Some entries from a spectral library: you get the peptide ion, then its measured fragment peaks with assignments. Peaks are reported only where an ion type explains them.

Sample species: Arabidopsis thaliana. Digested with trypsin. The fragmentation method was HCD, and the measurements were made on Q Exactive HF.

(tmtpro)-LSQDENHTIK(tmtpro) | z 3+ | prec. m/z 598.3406
110.072 81 imm(H)
305.214 33 cleaved tag
390.304 7 a1
392.753 6 y4-18(2+)
418.298 20 b1
451.320 100 y1
505.331 8 b2
564.404 31 y2
606.301 6 b8-18(2+)
633.389 8 b3
665.451 26 y3
748.415 22 b4
877.458 13 b5
963.505 7 a6
991.500 24 b6
Posterior probability: 0.99

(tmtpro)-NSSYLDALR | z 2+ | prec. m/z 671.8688
112.087 5 imm(R-17)
136.076 15 imm(Y)
157.134 6 internal-AL-28
158.093 11 y1-17
175.119 64 y1
185.129 5 internal-AL
271.177 9 y2-17
288.203 5 y2
305.214 6 cleaved tag
342.214 4 y3-17
359.240 100 y3
419.258 8 b1
457.241 6 y4-17
474.268 6 y4
575.312 5 b3-18
593.322 13 b3
728.390 5 a4
738.376 4 b4-18
756.385 17 b4
837.445 4 y7
924.478 7 y8
984.495 21 b6
1055.534 6 b7
Posterior probability: 0.99

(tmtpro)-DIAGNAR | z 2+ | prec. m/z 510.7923
112.087 11 imm(R-17)
158.093 17 y1-17
175.119 50 y1
229.130 10 y2-17
243.109 9 internal-AGN
305.214 22 cleaved tag
343.173 10 y3-17
420.241 26 b1
488.258 11 y5
533.326 17 b2
601.342 100 y6
604.363 14 b3
661.385 16 b4
775.428 12 b5
Posterior probability: 0.99

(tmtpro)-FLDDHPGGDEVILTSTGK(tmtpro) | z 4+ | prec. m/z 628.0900
102.055 11 imm(E)
110.072 13 imm(H)
120.081 38 imm(F)
305.214 19 cleaved tag
327.129 14 internal-PGGD
451.319 100 y1
456.171 13 internal-PGGDE
508.341 57 y2
555.240 9 internal-PGGDEV
609.388 22 y3
629.804 26 b9(2+)
680.395 11 b3
694.324 86 b10(2+)
696.420 14 y4
743.859 69 b11(2+)
795.419 23 b4
797.471 9 y5
800.399 19 b12(2+)
932.477 26 b5
Posterior probability: 0.99